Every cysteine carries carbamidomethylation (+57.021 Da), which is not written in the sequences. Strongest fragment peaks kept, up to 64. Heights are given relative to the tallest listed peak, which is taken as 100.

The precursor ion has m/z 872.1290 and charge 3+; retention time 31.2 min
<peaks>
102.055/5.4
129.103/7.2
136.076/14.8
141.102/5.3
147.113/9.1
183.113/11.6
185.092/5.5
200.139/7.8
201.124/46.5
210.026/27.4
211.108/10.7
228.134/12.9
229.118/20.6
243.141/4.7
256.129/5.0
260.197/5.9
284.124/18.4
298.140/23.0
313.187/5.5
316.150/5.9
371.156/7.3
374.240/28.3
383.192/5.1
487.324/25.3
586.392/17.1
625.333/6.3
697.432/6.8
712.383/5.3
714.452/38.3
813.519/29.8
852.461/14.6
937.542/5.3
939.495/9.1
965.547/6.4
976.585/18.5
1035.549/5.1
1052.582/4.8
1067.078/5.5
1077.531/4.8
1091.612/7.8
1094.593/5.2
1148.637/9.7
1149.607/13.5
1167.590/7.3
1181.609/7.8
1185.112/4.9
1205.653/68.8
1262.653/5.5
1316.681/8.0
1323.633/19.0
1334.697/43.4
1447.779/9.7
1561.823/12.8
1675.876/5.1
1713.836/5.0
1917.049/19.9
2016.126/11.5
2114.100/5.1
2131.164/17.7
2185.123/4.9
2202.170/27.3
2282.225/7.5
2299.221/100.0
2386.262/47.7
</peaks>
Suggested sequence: EVSPADVNKLNIEGGDYVQVINIK, near certain
Mods: none
Molecular formula: C115H188N30O39
Calculated monoisotopic mass: 2613.3650 Da
Share of listed intensity explained: 78%
Bonds covered: 19 of 23
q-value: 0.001
Species: Acanthamoeba castellanii
Peaks accounted for: 2299.221 (y21), 1205.653 (y11), 2386.262 (y22), 201.124 (a2), 1334.697 (y12), 714.452 (y6), 813.519 (y7), 374.240 (y3), 2202.170 (y20), 487.324 (y4), 298.140 (b3-H2O), 229.118 (b2), 1917.049 (y17), 976.585 (y8), 284.124 (int PAD), 586.392 (y5), 136.076 (Imm-Y), 228.134 (int LN), 1561.823 (y14), 2016.126 (y18), 211.108 (b2-H2O), 1148.637 (y10), 1447.779 (y13), 147.113 (y1), 1316.681 (y12-H2O), 1091.612 (y9), 200.139 (int LN-CO), 371.156 (int SPAD), 129.103 (y1-H2O), 625.333 (int PADVNK), 260.197 (y2), 316.150 (b3), 185.092 (int SP), 102.055 (a1), 383.192 (int PADV), 1035.549 (b10-H2O), 2114.100 (y19-NH3), 256.129 (int SPA), 1185.112 (y22-NH3++)

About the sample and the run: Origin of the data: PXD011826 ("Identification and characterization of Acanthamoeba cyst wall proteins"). The sample was obtained from Acanthamoeba castellanii str. Neff. The sample: strain: Neff; material: purified mature cyst walls. Enzyme used for proteolysis: trypsin.